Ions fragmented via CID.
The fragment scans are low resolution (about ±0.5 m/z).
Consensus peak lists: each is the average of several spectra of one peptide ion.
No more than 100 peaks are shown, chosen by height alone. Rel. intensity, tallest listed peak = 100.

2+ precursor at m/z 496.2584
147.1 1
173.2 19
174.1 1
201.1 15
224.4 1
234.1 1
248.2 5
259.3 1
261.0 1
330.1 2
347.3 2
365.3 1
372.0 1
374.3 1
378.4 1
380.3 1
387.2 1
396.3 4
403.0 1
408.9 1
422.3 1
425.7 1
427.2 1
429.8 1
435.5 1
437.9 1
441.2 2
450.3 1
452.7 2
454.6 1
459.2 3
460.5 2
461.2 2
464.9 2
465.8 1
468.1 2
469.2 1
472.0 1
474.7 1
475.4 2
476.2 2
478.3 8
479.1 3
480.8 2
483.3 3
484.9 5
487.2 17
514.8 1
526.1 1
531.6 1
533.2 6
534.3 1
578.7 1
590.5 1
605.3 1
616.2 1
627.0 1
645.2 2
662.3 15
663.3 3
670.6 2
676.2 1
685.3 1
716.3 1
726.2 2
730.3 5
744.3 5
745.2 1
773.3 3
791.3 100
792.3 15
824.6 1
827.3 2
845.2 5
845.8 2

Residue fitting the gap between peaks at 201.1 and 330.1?
The gap amounts to 129.0; the matching residue is glutamate (E) at residue mass 129.0.

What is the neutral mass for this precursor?
990.502 Da, the result of (m/z minus 1.00728) times 2.

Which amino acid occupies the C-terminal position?
That is lysine (K).

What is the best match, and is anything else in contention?
SLEEWVTK
Confidence: confident, 99%

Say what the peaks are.
173.2: a2; 201.1: b2; 248.2: y2; 330.1: b3; 347.3: y3; 396.3: y6²⁺; 452.7: y7²⁺; 459.2: b4; 487.2: precursor-H2O²⁺; 533.2: y4; 534.3: y4+i; 662.3: y5; 663.3: y5+i; 726.2: b6-H2O; 744.3: b6; 745.2: b6+i; 773.3: y6-H2O; 791.3: y6; 792.3: y6+i; 827.3: b7-H2O

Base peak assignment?
The peak at m/z 791.3 is assigned to y6, which represents the last 6 residues (EEWVTK), charge 1+.

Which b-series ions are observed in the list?
b2, b3, b4 and b6.

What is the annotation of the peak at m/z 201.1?
At m/z 201.1: b2, corresponding to the first 2 residues (SL), charge 1+.